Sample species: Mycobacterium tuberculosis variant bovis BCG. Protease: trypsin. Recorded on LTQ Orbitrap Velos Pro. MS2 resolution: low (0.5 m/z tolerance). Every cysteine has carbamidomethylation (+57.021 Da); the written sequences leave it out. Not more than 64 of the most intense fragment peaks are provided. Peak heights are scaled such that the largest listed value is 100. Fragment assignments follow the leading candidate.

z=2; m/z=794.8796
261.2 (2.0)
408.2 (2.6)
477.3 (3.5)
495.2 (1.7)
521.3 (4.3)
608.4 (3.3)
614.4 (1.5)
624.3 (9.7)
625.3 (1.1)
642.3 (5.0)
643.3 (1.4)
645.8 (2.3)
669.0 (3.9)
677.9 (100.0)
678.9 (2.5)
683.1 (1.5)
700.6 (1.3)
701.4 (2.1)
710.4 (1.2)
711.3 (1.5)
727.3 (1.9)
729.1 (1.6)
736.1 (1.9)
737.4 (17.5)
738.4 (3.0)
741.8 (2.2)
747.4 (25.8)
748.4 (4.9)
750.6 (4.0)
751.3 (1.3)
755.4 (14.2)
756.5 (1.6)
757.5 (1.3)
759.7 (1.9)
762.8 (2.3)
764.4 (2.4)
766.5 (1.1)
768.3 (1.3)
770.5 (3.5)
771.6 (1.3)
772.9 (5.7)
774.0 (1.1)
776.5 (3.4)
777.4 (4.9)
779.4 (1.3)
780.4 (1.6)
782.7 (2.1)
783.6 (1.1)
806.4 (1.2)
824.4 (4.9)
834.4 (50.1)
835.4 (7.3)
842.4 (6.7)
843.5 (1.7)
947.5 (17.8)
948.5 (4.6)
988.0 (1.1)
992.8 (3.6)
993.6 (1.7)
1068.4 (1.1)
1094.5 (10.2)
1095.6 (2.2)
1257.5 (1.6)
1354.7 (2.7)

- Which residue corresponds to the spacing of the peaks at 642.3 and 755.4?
  That is a gap of 113.1, so it matches leucine or isoleucine (L/I) (residue mass 113.1).

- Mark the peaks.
  521.3: y4
747.4: y6
834.4: y7
947.5: y8
1094.5: y9
1354.7: y11
677.9: y11^2+
642.3: b5
755.4: b6
842.4: b7
477.3: b4-H2O
624.3: b5-H2O
737.4: b6-H2O
824.4: b7-H2O
625.3: b5-H2O iso1
643.3: b5 iso1
748.4: y6 iso1
756.5: b6 iso1
835.4: y7 iso1
843.5: b7 iso1
948.5: y8 iso1
1095.6: y9 iso1

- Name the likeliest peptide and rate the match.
  1. SFPYFISPEQAM(ox)R (very strong, 99%)

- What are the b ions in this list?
  b5, b6 and b7.

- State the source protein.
  Proteasome subunit alpha (prcA, P9WHU1), residues 2 to 14.

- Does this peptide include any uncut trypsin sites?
  No.